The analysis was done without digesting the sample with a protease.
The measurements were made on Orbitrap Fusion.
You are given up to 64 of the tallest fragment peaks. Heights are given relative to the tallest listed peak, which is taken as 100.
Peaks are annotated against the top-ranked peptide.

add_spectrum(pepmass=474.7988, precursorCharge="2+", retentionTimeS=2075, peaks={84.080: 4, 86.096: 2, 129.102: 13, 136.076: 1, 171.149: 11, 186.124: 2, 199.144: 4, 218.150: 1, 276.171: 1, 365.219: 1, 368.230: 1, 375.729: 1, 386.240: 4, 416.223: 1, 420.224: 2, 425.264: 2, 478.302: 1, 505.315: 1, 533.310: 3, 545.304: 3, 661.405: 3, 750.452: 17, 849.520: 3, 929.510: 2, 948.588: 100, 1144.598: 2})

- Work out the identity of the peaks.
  [(218.150, "y2"), (365.219, "y3"), (478.302, "y4"), (750.452, "y7"), (375.729, "y7++"), (849.520, "y8"), (425.264, "y8++"), (199.144, "b2"), (171.149, "a2"), (948.588, "prec"), (386.240, "SGKI internal"), (84.080, "K-NH3 immonium"), (86.096, "L/I immonium")]

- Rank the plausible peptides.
  VVSGKIFKA - 99%

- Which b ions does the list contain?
  b2.

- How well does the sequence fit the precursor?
  The error is +2.8 ppm relative to the theoretical m/z of 474.7975.

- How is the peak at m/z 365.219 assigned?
  At m/z 365.219: y3, corresponding to the last 3 residues (FKA), charge 1+.